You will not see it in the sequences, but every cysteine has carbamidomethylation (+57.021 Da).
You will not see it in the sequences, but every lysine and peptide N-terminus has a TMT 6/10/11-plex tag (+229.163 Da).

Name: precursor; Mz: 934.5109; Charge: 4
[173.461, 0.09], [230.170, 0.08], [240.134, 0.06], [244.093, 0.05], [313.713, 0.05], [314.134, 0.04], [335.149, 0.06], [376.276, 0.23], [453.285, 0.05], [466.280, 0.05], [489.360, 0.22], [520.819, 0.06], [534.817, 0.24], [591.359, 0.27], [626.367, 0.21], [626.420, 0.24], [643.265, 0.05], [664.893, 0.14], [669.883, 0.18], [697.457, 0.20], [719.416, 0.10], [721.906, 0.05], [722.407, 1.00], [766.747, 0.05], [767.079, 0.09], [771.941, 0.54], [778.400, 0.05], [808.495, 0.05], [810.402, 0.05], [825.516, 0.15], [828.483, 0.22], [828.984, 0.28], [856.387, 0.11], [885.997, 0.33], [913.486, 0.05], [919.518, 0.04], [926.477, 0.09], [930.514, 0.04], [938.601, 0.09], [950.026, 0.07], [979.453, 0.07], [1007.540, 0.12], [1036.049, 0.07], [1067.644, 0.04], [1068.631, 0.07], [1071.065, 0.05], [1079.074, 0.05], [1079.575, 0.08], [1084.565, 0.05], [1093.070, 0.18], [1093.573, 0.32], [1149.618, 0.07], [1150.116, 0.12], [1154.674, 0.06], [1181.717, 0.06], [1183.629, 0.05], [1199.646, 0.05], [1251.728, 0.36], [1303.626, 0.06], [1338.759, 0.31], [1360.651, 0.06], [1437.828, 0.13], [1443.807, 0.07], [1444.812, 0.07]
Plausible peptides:
  KGNFYIFDVLDQDGNIVSPSEIQAHLK | 0.99
Modifications: only the fixed ones
Chemical formula: C162[13C]12H271N38[15N]3O49
Monoisotopic mass: 3734.0288 Da
Precursor error: -3.8 ppm
Cleavages seen: 23 of 26
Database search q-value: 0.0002
Source protein: Carnitine O-palmitoyltransferase 2, mitochondrial (CPT2, P23786)
Protein positions: 248-274
Protein's organism: Homo sapiens
Fragment annotation: whole tag 230.170; internal DQ 244.093; y3++ 313.713; internal PSE 314.134; y1 376.276; b4++ 453.285; y2 489.360; b5++ 534.817; b6++ 591.359; y9++ 626.367; y3 626.420; b7++ 664.893; y10++ 669.883; y4 697.457; y11++ 719.416; b8++ 722.407; b9++ 771.941; y5-NH3 808.495; y5 825.516; b10++ 828.483; b10++ isotope 828.984; b11++ 885.997; y6 938.601; b12++ 950.026; b13++ 1007.540; b14++ 1036.049; y7 1067.644; b5 1068.631; b15-NH3++ 1084.565; b15++ 1093.070; b15++ isotope 1093.573; b16++ 1149.618; b16++ isotope 1150.116; y8 1154.674; b6 1181.717; y9 1251.728; y10 1338.759; y11 1437.828; b8 1443.807; b8 isotope 1444.812

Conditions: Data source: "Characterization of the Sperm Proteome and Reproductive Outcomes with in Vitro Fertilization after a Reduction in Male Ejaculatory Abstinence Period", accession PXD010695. This sample is of Homo sapiens origin. Sample details: material: sperm from semen; clinical group: normal. The sample was digested using trypsin. Mass spectrometer: Orbitrap Fusion. Fragmentation method: HCD.